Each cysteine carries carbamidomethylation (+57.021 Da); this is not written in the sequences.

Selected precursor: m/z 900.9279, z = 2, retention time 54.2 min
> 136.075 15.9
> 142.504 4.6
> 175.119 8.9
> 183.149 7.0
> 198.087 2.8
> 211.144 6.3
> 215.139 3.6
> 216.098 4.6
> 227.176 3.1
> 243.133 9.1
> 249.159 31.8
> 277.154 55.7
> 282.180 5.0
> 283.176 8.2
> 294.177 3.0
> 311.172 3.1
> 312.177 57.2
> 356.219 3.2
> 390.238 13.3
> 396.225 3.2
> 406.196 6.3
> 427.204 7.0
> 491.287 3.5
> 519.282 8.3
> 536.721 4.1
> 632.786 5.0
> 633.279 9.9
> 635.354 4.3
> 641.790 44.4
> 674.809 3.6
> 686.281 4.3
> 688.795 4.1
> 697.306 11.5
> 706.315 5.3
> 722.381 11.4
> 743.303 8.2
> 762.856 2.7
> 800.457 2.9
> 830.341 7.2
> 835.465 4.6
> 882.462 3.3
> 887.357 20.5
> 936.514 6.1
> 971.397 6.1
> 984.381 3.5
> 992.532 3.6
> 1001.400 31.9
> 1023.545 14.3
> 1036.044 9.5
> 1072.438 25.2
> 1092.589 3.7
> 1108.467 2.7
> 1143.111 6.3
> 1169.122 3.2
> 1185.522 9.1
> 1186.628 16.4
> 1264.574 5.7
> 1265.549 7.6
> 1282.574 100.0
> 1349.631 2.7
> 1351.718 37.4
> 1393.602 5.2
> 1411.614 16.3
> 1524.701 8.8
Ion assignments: 175.119 (y1), 312.177 (y2), 427.204 (y3), 686.281 (y6), 743.303 (y7), 830.341 (y8), 887.357 (y9), 1001.400 (y10), 1072.438 (y11), 536.721 (y11(2+)), 1185.522 (y12), 1282.574 (y13), 641.790 (y13(2+)), 1411.614 (y14), 706.315 (y14(2+)), 1524.701 (y15), 762.856 (y15(2+)), 277.154 (b2), 390.238 (b3), 519.282 (b4), 800.457 (b7), 984.381 (y10-17), 1264.574 (y13-18), 1265.549 (y13-17), 632.786 (y13-18(2+)), 633.279 (y13-17(2+)), 1393.602 (y14-18), 697.306 (y14-18(2+)), 249.159 (a2), 491.287 (a4), 183.149 (int(PL-28)), 211.144 (int(PL)), 215.139 (int(IE-28)), 227.176 (int(LI)), 243.133 (int(IE)), 282.180 (int(PLA)), 356.219 (int(LIE)), 396.225 (int(PLAN)), 136.075 (immonium Y)
First choice: YLIEPLANGSGGSDDHR
Confidence: very high, 99%
Other possibilities: nothing close
Molecular formula: C76H117N23O28
Theoretical neutral mass: 1799.8438 Da
Precursor error: -1.4 ppm
Explained intensity: 77%
Bond coverage: 13 of 16
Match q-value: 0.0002
Protein: CHU large protein candidate pectate lyase, polysaccharide lyase family 1 protein (PBR_0729, D8DT50)
Position in protein: 181-197
Organism: Segatella baroniae
Order not fixed by the main ion series: Y1-L2, G12-D14

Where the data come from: Sample species: Segatella baroniae B14. The sample: strain: B14; material: cells; medium: M2-B. The sample was digested using trypsin. The spectra come from Q Exactive HF, and fragmentation was by HCD.